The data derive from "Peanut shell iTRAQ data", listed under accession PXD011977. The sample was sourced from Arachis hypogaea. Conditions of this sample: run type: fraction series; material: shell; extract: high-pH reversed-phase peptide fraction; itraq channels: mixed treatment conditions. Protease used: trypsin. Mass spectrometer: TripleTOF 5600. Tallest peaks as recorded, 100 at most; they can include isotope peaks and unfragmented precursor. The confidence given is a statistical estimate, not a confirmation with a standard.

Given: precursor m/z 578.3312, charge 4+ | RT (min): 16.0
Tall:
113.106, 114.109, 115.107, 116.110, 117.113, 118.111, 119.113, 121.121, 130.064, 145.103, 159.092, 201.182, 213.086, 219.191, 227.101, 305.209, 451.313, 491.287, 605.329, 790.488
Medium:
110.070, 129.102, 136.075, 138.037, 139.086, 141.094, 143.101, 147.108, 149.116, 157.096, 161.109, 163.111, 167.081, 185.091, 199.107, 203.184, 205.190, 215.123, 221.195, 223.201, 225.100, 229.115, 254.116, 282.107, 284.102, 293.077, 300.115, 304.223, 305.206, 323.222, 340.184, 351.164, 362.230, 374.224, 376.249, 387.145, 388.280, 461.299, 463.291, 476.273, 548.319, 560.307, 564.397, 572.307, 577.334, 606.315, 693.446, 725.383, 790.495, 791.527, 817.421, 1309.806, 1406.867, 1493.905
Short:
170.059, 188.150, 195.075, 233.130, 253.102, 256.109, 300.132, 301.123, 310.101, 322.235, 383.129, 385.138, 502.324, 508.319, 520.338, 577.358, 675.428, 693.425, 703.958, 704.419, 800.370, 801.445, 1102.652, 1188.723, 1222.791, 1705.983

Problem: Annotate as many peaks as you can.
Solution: y1 +K(+304.21) = 451.313, y2 +L = 564.397, y3 +E = 693.446, y4 +P = 790.495, y5 +K(+304.21) = 1222.791, y6 +S = 1309.806, y7 +P = 1406.867, y8 +S = 1493.905, y10 +PD = 1705.983, b1 +(+304.21)-W = 491.287, b2 +N = 605.329, b4 +PD = 817.421, y3-18 = 675.428, b4-17 = 800.370, a1 = 463.291, PDS-18 internal = 282.107, PDS internal = 300.115, PEL internal = 340.184, DSPS internal = 387.145, SPSK(+304.21) internal = 704.419, imm W = 159.092, cleaved tag = 305.209, tag reporter = 113.106, tag reporter = 114.109, tag reporter = 115.107, tag reporter = 116.110, tag reporter = 117.113, tag reporter = 118.111, tag reporter = 119.113, tag reporter = 121.121

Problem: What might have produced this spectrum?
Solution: (+304.21)-WNPDSPSK(+304.21)PELK(+304.21)
Chance of being right: 99%
Could also be: none

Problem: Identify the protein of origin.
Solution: Succinate dehydrogenase [ubiquinone] iron-sulfur subunit, mitochondrial (Ahy_B06g084911, A0A444YT04), residues 54 to 65 (other genes whose proteins hold it: 1).

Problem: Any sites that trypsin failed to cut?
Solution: It has none.

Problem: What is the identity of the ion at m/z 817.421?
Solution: The ion b4 accounts for m/z 817.421: the first 4 residues (WNPD), charge 1+.

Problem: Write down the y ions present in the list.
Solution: y1, y2, y3, y4, y5, y6, y7, y8 and y10.